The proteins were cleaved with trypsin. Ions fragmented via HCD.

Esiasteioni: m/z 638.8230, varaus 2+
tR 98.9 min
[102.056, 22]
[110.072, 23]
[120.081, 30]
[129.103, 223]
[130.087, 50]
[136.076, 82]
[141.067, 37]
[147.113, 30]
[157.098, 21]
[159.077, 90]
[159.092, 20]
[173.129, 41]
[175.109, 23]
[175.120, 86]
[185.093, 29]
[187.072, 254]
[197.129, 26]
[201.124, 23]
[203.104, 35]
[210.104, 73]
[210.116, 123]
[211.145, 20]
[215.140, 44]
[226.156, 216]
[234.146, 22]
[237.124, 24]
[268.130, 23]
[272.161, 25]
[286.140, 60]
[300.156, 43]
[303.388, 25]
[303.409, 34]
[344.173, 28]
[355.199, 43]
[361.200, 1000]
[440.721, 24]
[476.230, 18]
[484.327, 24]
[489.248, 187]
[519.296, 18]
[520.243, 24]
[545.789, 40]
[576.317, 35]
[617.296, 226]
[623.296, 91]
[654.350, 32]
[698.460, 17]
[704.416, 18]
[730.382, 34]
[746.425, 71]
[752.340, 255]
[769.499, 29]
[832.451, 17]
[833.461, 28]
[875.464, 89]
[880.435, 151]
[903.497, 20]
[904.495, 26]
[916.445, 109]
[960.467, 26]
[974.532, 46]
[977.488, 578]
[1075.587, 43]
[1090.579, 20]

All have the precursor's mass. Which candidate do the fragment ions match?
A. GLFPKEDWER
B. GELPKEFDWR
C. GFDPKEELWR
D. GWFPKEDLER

Pick B, GELPKEFDWR.

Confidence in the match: almost certain
Annotated peaks: 102.06: E immonium; 120.08: F immonium; 159.08: a2; 159.09: W immonium; 175.12: y1; 187.07: b2; 211.15: internal LP; 226.16: internal PK; 272.16: a3; 300.16: b3; 344.17: y2-NH3; 355.20: internal PKE; 361.20: y2; 440.72: y6++; 476.23: y3; 489.25: y7++; 520.24: internal KEFD; 545.79: y8++; 617.30: internal PKEFD; 623.30: y4; 654.35: b6; 752.34: y5; 880.44: y6; 916.45: b8; 960.47: y7-NH3; 977.49: y7; 1090.58: y8